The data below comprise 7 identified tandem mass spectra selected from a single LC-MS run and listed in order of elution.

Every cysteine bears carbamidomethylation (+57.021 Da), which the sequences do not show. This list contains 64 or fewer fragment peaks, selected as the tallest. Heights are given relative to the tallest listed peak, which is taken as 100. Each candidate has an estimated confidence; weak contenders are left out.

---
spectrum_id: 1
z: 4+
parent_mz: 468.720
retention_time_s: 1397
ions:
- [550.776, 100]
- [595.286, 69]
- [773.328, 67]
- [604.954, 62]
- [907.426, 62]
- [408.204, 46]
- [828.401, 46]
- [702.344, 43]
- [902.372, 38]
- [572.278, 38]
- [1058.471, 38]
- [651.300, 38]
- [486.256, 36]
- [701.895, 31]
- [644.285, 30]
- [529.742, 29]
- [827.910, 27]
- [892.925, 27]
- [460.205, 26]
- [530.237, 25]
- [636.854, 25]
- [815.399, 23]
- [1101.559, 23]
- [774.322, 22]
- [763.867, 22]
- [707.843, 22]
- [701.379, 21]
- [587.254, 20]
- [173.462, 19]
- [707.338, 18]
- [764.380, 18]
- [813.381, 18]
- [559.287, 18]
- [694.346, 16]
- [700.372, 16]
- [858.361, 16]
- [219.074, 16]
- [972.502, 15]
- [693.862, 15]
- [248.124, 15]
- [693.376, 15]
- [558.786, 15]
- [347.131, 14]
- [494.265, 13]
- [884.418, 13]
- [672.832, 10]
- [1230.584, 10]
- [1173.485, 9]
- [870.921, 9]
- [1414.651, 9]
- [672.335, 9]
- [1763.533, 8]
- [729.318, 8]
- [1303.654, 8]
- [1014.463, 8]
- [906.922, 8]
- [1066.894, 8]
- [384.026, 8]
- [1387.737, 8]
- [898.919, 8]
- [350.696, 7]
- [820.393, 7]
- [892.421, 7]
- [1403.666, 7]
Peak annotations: 219.074 [z(2)] | 347.131 [z(3)] | 572.278 [z(5)] | 700.372 [z(6)] | 350.696 [z(6)++] | 815.399 [z(7)] | 408.204 [z(7)++] | 486.256 [z(8)++] | 550.776 [z(9)++] | 707.338 [z(12)++] | 813.381 [z(14)++] | 248.124 [c(2)] | 460.205 [c(4)] | 644.285 [c(6)] | 773.328 [c(7)] | 902.372 [c(8)] | 1058.471 [c(9)] | 529.742 [c(9)++] | 1173.485 [c(10)] | 587.254 [c(10)++] | 651.300 [c(11)++] | 763.867 [c(13)++] | 827.910 [c(14)++] | 892.421 [c(15)++] | 595.286 [c(15)+++] | 701.379 [z(6)+H] | 707.843 [z(12)++ M+1]
Putative peptide: ETDPSPEERDKKPQES (0.99)
PTMs: none
Elemental formula: C76H122N22O33
Source protein: Band 4.1-like protein 1 (Epb41l1, Q9Z2H5)
Order not shown by the fragments: E1-T2, D3-P4, S5-P6, K12-P13

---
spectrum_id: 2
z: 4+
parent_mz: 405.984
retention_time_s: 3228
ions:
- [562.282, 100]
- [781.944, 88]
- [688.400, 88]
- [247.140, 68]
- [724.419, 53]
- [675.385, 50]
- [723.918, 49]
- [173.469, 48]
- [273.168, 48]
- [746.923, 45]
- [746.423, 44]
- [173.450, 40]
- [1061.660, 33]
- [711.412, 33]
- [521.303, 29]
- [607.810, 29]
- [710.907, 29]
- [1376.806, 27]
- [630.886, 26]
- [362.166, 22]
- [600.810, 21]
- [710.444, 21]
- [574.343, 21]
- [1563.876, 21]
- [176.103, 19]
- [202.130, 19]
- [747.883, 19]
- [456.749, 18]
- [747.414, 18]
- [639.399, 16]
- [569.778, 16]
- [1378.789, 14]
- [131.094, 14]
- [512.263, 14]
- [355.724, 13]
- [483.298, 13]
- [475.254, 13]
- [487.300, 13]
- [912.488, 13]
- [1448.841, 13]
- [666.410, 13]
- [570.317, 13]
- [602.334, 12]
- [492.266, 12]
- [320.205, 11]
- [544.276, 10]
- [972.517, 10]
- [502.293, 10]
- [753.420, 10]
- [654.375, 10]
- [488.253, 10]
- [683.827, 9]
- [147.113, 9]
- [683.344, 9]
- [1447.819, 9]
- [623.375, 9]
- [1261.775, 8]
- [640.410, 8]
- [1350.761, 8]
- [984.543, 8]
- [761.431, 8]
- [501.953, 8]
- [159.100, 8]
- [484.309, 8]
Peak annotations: 147.113 [y(1)] | 131.094 [z(1)] | 912.488 [z(8)] | 456.749 [z(8)++] | 492.266 [z(9)++] | 654.375 [z(12)++] | 753.420 [z(14)++] | 639.399 [c(6)] | 320.205 [c(6)++] | 710.444 [c(7)] | 355.724 [c(7)++] | 746.423 [c(14)++] | 984.543 [z(9)+H] | 746.923 [c(14)++ M+1]
Putative peptide: VTPRAPAHTSQLKSK (0.90)
PTMs: none
Elemental formula: C70H121N23O21
Source protein: Proline rich 36 (Prr36, E9PV26)
Order not shown by the fragments: T2-P3, R4-P6, H8-S14

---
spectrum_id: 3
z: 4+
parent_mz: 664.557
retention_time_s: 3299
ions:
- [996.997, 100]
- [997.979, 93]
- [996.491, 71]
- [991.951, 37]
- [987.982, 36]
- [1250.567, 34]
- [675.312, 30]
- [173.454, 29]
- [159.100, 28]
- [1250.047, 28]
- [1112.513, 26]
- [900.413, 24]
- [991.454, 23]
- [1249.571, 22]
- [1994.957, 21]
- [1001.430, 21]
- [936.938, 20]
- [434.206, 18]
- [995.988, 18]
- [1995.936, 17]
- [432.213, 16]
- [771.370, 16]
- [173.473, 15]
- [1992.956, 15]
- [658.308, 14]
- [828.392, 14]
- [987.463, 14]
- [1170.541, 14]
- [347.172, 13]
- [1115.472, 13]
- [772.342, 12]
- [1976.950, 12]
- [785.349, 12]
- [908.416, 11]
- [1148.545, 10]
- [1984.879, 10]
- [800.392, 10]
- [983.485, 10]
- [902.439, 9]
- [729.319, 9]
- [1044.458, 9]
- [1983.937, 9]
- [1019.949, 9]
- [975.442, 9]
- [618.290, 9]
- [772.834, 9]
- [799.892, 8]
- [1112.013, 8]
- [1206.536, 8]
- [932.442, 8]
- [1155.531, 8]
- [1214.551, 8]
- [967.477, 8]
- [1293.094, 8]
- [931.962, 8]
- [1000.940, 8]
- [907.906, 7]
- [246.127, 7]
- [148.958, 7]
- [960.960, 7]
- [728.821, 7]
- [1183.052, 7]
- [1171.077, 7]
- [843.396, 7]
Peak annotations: 159.100 [z(1)] | 432.213 [z(3)] | 785.349 [z(6)] | 1001.430 [z(8)] | 1115.472 [z(10)] | 1214.551 [z(11)] | 728.821 [z(15)++] | 772.342 [z(16)++] | 991.454 [z(21)++] | 1019.949 [z(22)++] | 1112.013 [z(24)++] | 1155.531 [z(25)++] | 246.127 [c(2)] | 347.172 [c(3)] | 434.206 [c(4)] | 618.290 [c(6)] | 675.312 [c(7)] | 843.396 [c(9)] | 900.413 [c(10)] | 771.370 [c(18)++] | 799.892 [c(19)++] | 828.392 [c(20)++] | 1000.940 [c(23)++] | 1044.458 [c(24)++] | 1249.571 [c(27)++] | 729.319 [z(15)++ M+1] | 800.392 [c(19)++ M+1] | 991.951 [z(21)++ M+1]
Putative peptide: MPTSSPGAPGRGSGGAGVGGDTESHLCR (0.99)
PTMs: only the fixed ones
Elemental formula: C105H171N37O40S2
Source protein: Voltage-dependent T-type calcium channel subunit alpha (Cacna1i, E9Q7P2)
Order not shown by the fragments: M1-P2, S5-P6, A8-P9, R11-G12, G14-G17, D21-T22, L26-C27

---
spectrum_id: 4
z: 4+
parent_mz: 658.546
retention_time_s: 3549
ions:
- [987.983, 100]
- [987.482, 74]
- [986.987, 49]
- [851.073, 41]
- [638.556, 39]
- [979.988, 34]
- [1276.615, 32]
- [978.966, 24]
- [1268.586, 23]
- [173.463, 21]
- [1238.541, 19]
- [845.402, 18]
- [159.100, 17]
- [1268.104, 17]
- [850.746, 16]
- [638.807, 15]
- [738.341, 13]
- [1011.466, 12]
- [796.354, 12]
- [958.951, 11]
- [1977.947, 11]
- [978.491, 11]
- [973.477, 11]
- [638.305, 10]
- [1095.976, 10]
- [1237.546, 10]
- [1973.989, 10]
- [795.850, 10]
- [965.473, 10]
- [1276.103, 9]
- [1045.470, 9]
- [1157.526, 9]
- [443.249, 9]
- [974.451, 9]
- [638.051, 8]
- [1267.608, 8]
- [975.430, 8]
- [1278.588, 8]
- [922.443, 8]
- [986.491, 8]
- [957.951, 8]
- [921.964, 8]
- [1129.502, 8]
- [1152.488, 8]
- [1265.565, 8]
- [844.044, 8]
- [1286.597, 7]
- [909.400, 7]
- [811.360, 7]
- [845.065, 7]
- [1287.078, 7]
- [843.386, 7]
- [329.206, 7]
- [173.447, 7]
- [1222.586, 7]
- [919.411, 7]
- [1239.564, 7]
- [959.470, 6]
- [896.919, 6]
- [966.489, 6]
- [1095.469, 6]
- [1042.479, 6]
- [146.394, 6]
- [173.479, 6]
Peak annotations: 159.100 [z(1)] | 329.206 [z(3)] | 443.249 [z(4)] | 1042.479 [z(10)] | 1157.526 [z(11)] | 811.360 [z(15)++] | 1045.470 [z(19)++] | 843.386 [z(23)+++] | 1011.466 [c(9)] | 738.341 [c(13)++] | 795.850 [c(14)++] | 1095.469 [c(20)++] | 1152.488 [c(21)++] | 1237.546 [c(23)++] | 796.354 [c(14)++ M+1] | 1095.976 [c(20)++ M+1]
Putative peptide: SFM[Oxidation]SGRPSQTPEHDEPMQGGNLGR (0.90)
PTMs: oxidation on M3
Elemental formula: C107H167N35O39S2
Source protein: Protein unc-80 homolog (Unc80, Q8BLN6)
Order not shown by the fragments: F2-G5, R6-Q9, T10-H13, E15-G20, L22-G23

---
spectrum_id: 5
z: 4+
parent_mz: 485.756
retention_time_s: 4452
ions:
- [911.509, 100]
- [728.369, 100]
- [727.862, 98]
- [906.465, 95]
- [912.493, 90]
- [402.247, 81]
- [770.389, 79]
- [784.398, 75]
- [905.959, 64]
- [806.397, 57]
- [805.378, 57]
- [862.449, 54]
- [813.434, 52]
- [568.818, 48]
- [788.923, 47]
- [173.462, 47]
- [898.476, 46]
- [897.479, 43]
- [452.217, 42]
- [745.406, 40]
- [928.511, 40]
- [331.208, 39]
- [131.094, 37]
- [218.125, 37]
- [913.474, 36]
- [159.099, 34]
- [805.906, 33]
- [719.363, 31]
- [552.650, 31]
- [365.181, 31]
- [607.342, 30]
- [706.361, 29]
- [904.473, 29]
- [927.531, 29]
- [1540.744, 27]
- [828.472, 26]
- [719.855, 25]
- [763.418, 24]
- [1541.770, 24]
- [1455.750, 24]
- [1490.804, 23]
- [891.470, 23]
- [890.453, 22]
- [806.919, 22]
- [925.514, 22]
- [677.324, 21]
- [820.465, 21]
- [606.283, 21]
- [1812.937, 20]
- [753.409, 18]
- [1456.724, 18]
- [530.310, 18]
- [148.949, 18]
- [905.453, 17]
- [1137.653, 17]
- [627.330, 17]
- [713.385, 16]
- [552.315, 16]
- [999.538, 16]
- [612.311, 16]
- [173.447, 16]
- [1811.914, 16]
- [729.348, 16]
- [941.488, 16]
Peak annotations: 131.094 [z(1)] | 218.125 [z(2)] | 331.208 [z(3)] | 402.247 [z(4)] | 530.310 [z(5)] | 568.818 [z(10)++] | 745.406 [z(15)++] | 788.923 [z(16)++] | 365.181 [c(3)] | 452.217 [c(4)] | 606.283 [c(6)] | 677.324 [c(7)] | 805.378 [c(9)] | 706.361 [c(14)++] | 770.389 [c(15)++] | 805.906 [c(16)++] | 862.449 [c(17)++] | 905.959 [c(18)++] | 912.493 [z(8)+H] | 1490.804 [z(15)+H] | 906.465 [c(18)++ M+1]
Putative peptide: EAFSGPAAGKPFHPQALSK (0.99)
PTMs: none
Elemental formula: C89H134N24O25
Order not shown by the fragments: E1-F3, G5-P6, A8-G9, K10-P14

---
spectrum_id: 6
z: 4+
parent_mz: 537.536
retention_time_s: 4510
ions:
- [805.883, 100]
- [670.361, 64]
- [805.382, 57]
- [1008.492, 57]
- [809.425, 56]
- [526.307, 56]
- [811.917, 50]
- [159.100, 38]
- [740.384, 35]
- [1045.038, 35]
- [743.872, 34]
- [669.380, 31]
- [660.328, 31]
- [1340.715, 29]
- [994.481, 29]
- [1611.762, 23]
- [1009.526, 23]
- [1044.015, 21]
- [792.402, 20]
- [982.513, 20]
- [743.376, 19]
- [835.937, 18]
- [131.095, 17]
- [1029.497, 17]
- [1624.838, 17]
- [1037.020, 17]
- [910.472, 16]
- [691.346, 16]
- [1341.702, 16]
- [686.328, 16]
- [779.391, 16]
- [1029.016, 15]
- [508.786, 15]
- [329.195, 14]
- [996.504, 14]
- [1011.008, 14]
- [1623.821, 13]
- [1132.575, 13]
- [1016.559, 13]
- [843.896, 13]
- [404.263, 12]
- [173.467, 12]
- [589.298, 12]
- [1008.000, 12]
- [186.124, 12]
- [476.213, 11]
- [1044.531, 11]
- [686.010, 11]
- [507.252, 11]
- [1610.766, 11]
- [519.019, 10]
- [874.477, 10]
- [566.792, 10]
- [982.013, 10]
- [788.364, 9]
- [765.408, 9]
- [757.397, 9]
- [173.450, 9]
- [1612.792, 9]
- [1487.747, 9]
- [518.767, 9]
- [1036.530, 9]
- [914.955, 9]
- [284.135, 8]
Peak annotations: 131.095 [z(1)] | 329.195 [z(3)] | 669.380 [z(6)] | 1016.559 [z(9)] | 508.786 [z(9)++] | 670.361 [z(12)++] | 811.917 [z(15)++] | 982.013 [z(18)++] | 186.124 [c(2)] | 526.307 [c(5)] | 809.425 [c(8)] | 1132.575 [c(11)] | 566.792 [c(11)++] | 740.384 [c(14)++] | 910.472 [c(17)++] | 1009.526 [c(19)++] | 1340.715 [z(12)+H] | 982.513 [z(18)++ M+1]
Putative peptide: APSPREPGEPPLFSRPSTPK (0.90)
PTMs: none
Elemental formula: C96H151N27O29
Source protein: Striated muscle-specific serine/threonine-protein kinase (Speg, Q62407)
Order not shown by the fragments: A1-P2, S3-R5, E6-G8, E9-P11, L12-S14, R15-S17, T18-P19

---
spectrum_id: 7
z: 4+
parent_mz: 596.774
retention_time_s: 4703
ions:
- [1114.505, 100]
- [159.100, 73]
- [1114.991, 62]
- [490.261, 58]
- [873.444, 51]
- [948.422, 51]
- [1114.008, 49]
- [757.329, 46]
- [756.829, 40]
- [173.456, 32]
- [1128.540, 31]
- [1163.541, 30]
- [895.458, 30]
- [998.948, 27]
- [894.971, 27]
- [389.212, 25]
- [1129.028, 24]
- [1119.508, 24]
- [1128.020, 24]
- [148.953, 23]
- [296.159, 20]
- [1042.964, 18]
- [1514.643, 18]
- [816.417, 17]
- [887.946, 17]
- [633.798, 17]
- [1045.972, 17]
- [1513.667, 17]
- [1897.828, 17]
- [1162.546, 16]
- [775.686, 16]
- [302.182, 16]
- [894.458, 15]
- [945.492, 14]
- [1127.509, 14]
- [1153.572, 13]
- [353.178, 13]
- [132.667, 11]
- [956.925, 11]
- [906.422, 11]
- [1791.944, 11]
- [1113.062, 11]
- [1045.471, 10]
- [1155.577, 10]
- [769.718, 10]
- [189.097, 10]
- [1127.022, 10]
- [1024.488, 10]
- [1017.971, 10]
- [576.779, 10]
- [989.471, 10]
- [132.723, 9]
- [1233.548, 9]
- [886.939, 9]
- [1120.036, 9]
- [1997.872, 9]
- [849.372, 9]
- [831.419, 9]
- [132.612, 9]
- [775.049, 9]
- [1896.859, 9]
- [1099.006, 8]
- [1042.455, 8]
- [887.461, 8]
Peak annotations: 159.100 [z(1)] | 296.159 [z(2)] | 353.178 [z(3)] | 831.419 [z(8)] | 576.779 [z(11)++] | 633.798 [z(12)++] | 756.829 [z(14)++] | 849.372 [z(16)++] | 948.422 [z(18)++] | 998.948 [z(19)++] | 1042.455 [z(20)++] | 1099.006 [z(21)++] | 1127.509 [z(22)++] | 189.097 [c(2)] | 302.182 [c(3)] | 389.212 [c(4)] | 490.261 [c(5)] | 816.417 [c(8)] | 873.444 [c(9)] | 1119.508 [c(11)] | 1233.548 [c(12)] | 1045.471 [c(21)++] | 1114.008 [c(22)++] | 1513.667 [z(14)+H] | 757.329 [z(14)++ M+1] | 1042.964 [z(20)++ M+1] | 1045.972 [c(21)++ M+1] | 1114.505 [c(22)++ M+1] | 1128.020 [z(22)++ M+1]
Putative peptide: NGISTTPQGDMNSFSQAAAHGHR (0.99)
PTMs: none
Elemental formula: C97H150N34O35S
Source protein: Ankyrin repeat- and BTB/POZ domain-containing protein 3 (Abtb3, Q6GQW0)
Order not shown by the fragments: T6-P7, D10-M11, S13-S15, Q16-H20

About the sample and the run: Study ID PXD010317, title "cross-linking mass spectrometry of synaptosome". Source organism: Mus musculus. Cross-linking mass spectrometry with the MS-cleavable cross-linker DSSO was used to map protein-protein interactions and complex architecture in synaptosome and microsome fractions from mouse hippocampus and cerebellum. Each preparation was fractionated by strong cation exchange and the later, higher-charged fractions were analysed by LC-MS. Sample details: run type: fraction series; strain: C57BL/6; material: hippocampus; extract: synaptosome fraction; treatment: DSSO cross-linking; fraction: SCX fraction 17. Protease for the digest: trypsin. Fragmentation was carried out by ETD, with LTQ Orbitrap Elite as the instrument.